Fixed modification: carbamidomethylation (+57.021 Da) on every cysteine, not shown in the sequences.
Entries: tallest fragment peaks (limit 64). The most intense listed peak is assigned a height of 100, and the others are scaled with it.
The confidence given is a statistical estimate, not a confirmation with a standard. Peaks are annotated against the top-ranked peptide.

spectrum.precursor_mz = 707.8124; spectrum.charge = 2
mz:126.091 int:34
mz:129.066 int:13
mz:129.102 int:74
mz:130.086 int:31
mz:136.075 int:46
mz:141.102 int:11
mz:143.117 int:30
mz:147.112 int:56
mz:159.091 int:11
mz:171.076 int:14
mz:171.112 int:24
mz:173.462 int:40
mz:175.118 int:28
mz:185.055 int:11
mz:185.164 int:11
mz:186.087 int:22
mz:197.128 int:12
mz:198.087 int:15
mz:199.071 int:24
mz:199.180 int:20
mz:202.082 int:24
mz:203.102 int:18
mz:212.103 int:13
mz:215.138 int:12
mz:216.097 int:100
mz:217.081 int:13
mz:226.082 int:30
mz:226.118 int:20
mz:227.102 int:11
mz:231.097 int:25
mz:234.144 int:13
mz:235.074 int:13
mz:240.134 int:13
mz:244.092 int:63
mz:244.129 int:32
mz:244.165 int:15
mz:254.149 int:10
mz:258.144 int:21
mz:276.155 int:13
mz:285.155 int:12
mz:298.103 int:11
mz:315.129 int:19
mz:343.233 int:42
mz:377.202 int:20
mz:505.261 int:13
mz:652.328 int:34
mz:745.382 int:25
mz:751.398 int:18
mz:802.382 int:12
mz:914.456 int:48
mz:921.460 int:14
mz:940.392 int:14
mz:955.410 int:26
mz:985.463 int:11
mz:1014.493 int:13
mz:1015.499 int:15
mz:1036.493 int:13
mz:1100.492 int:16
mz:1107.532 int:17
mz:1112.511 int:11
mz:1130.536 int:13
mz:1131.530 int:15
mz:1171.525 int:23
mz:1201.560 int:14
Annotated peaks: y1 at 147.112 | y2 at 276.155 | y3 at 377.202 | y4 at 505.261 | y5 at 652.328 | y6 at 751.398 | y8 at 985.463 | y9 at 1100.492 | y10 at 1171.525 | b2 at 244.092 | b3 at 315.129 | y1-H2O at 129.102 | y1-NH3 at 130.086 | y2-H2O at 258.144 | y8-CH4SO at 921.460 | y9-CH4SO at 1036.493 | y10-CH4SO at 1107.532 | b2-H2O at 226.082 | b3-NH3 at 298.103 | a2 at 216.097
Likeliest peptide: NEADSM[Oxidation]VFQTQ[Deamidated]K
Estimated probability: 99%
Error: +1.4 ppm
Explained intensity: 41%
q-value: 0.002
Precursor neutral mass: 1413.610 Da
Stretches of unproven order: N1-E2, S5-M6

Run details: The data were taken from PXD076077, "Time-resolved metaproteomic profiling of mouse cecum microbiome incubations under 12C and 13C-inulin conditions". Protein digestion was performed with trypsin. MS/MS on Orbitrap Fusion, fragmentation by HCD.